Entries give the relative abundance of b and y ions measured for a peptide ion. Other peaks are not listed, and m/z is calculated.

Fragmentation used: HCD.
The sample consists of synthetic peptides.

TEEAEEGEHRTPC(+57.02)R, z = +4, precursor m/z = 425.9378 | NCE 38
175.119; 262 "y1"
231.098; 385 "b2"
413.709; 788 "y6^2+"
432.202; 508 "y3"
506.741; 999 "y8^2+"
533.250; 227 "y4"
571.262; 655 "y9^2+"
635.783; 594 "y10^2+"
671.302; 529 "y11^2+"
735.823; 228 "y12^2+"

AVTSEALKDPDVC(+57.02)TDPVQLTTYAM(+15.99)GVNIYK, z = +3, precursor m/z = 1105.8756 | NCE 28
147.113; 148 "y1"
310.176; 586 "y2"
537.303; 519 "y4"
559.272; 186 "b6"
613.817; 167 "b12^2+"
672.356; 249 "b7"
693.393; 243 "y6"
759.387; 259 "y13^2+"
800.451; 216 "b8"
840.428; 540 "y7"
850.396; 209 "b16^2+"
857.448; 687 "y15^2+"
911.466; 776 "y8"
915.478; 694 "b9"
963.959; 203 "b18^2+"
1020.501; 656 "b19^2+"
1074.529; 958 "y9"
1121.549; 483 "b21^2+"
1127.558; 255 "b11"
1175.577; 681 "y10"
1226.626; 547 "b12"
1276.624; 986 "y11"
1389.708; 720 "y12"
1517.767; 573 "y13"
1602.732; 999 "b15"

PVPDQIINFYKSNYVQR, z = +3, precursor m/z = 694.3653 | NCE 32
175.119; 52 "y1"
197.128; 353 "b2"
303.178; 46 "y2"
402.246; 36 "y3"
409.208; 6 "b4"
447.743; 31 "y7^2+"
529.275; 28 "y8^2+"
565.309; 49 "y4"
602.809; 26 "y9^2+"
650.351; 8 "b6"
659.831; 79 "y10^2+"
679.352; 58 "y5"
716.373; 165 "y11^2+"
766.384; 297 "y6"
772.915; 110 "y12^2+"
836.944; 195 "y13^2+"
894.457; 329 "y14^2+"
894.479; 329 "y7"
942.984; 999 "y15^2+"
992.518; 20 "y16^2+"
1057.542; 150 "y8"
1204.611; 89 "y9"
1318.654; 133 "y10"
1431.738; 65 "y11"

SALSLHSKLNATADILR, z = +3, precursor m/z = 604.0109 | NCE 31
159.076; 708 "b2"
175.119; 599 "y1"
272.160; 245 "b3"
288.203; 218 "y2"
359.193; 272 "b4"
401.287; 392 "y3"
516.314; 323 "y4"
587.351; 277 "y5"
601.349; 476 "y11^2+"
609.336; 144 "b6"
669.878; 999 "y12^2+"
688.399; 714 "y6"
696.367; 127 "b7"
705.373; 182 "b14^2+"
726.420; 396 "y13^2+"
759.436; 430 "y7"
761.915; 175 "b15^2+"
769.936; 971 "y14^2+"
826.478; 641 "y15^2+"
873.479; 326 "y8"
986.563; 278 "y9"
1201.690; 133 "y11"

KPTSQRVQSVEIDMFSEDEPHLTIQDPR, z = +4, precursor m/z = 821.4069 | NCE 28
175.119; 72 "y1"
226.155; 39 "b2"
272.172; 999 "y2"
506.780; 12 "b9^2+"
538.796; 27 "y9^2+"
556.315; 25 "b10^2+"
603.317; 16 "y10^2+"
620.836; 71 "b11^2+"
677.378; 36 "b12^2+"
729.389; 41 "y6"
734.891; 110 "b13^2+"
800.412; 79 "b14^2+"
814.385; 18 "b21^3+"
842.473; 39 "y7"
873.946; 39 "b15^2+"
885.762; 13 "b23^3+"
917.462; 30 "b16^2+"
1004.485; 71 "b26^3+"
1039.497; 35 "b18^2+"
1052.175; 24 "y27^3+"
1076.585; 24 "y9"
1104.018; 42 "b19^2+"
1384.682; 12 "b24^2+"

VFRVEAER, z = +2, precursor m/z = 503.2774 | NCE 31
175.119; 999 "y1"
247.144; 137 "b2"
375.199; 294 "y3"
380.209; 113 "y6^2+"
403.245; 177 "b3"
453.743; 135 "y7^2+"
502.314; 27 "b4"
504.241; 207 "y4"
603.310; 520 "y5"
631.356; 388 "b5"
702.393; 224 "b6"
831.436; 706 "b7"

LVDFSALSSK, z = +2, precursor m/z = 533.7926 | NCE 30
147.113; 68 "y1"
213.160; 285 "b2"
234.145; 26 "y2"
321.177; 82 "y3"
328.187; 103 "b3"
370.203; 10 "y7^2+"
434.261; 43 "y4"
475.255; 28 "b4"
477.251; 12 "y9^2+"
505.298; 48 "y5"
592.330; 133 "y6"
739.398; 163 "y7"
854.425; 999 "y8"
953.494; 137 "y9"

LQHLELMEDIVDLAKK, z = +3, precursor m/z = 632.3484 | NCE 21
147.113; 20 "y1"
242.150; 291 "b2"
346.245; 13 "y3"
379.209; 81 "b3"
393.758; 79 "y7^2+"
433.234; 15 "b7^2+"
451.271; 22 "y8^2+"
459.329; 40 "y4"
492.293; 39 "b4"
497.755; 23 "b8^2+"
515.793; 52 "y9^2+"
555.268; 156 "b9^2+"
574.356; 98 "y5"
581.313; 12 "y10^2+"
611.810; 81 "b10^2+"
621.336; 181 "b5"
637.855; 23 "y11^2+"
661.345; 14 "b11^2+"
673.424; 198 "y6"
702.376; 55 "y12^2+"
718.858; 67 "b12^2+"
734.420; 43 "b6"
758.918; 162 "y13^2+"
786.508; 20 "y7"
810.919; 17 "b14^2+"
827.448; 999 "y14^2+"
901.535; 64 "y8"
1030.578; 40 "y9"
1109.530; 83 "b9"

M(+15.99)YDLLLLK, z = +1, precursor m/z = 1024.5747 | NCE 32
373.281; 287 "y3"
426.133; 416 "b3"
486.365; 435 "y4"
539.217; 703 "b4"
599.449; 581 "y5"
652.301; 999 "b5"
765.385; 999 "b6"

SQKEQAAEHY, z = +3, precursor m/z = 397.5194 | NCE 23
182.081; 91 "y1"
216.098; 173 "b2"
237.121; 22 "b4^2+"
260.114; 47 "y4^2+"
295.632; 32 "y5^2+"
301.151; 44 "b5^2+"
319.140; 130 "y2"
336.669; 50 "b6^2+"
344.193; 12 "b3"
372.188; 17 "b7^2+"
424.183; 11 "y7^2+"
448.183; 134 "y3"
473.235; 42 "b4"
488.230; 999 "y8^2+"
505.239; 62 "b9^2+"
519.220; 390 "y4"
552.259; 187 "y9^2+"
590.257; 270 "y5"
601.294; 50 "b5"
672.331; 20 "b6"
718.315; 23 "y6"
847.358; 57 "y7"
872.411; 22 "b8"

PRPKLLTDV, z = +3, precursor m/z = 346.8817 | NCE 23
118.086; 189 "y1"
127.584; 3 "b2^2+"
233.113; 45 "y2"
240.158; 3 "b4^2+"
254.161; 104 "b2"
296.700; 29 "b5^2+"
353.242; 107 "b6^2+"
403.766; 80 "b7^2+"
461.279; 999 "b8^2+"
471.293; 10 "y8^2+"
479.309; 32 "b4"
592.393; 62 "b5"
705.477; 20 "b6"

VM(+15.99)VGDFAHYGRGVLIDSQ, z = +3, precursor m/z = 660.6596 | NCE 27
147.076; 317 "y1"
234.108; 269 "y2"
247.111; 421 "b2"
346.180; 102 "b3"
349.135; 95 "y3"
437.200; 49 "b8^2+"
462.219; 41 "y4"
518.228; 29 "b5"
575.304; 45 "y5"
622.823; 61 "y11^2+"
653.803; 23 "b12^2+"
658.341; 13 "y12^2+"
665.296; 11 "b6"
703.338; 110 "b13^2+"
731.875; 56 "y13^2+"
736.333; 14 "b7"
759.880; 217 "b14^2+"
789.389; 32 "y14^2+"
816.422; 136 "b15^2+"
817.900; 432 "y15^2+"
867.434; 999 "y16^2+"
873.392; 42 "b8"
873.935; 317 "b16^2+"
917.451; 202 "b17^2+"
940.952; 234 "y17^2+"
944.516; 82 "y9"
1107.579; 79 "y10"
1244.638; 29 "y11"

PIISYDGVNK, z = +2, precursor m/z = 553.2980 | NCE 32
147.113; 134 "y1"
211.144; 846 "b2"
261.156; 241 "y2"
324.228; 106 "b3"
360.224; 38 "y3"
411.260; 27 "b4"
417.246; 238 "y4"
532.273; 98 "y5"
689.350; 23 "b6"
695.336; 171 "y6"
782.368; 589 "y7"
895.452; 999 "y8"
1008.536; 203 "y9"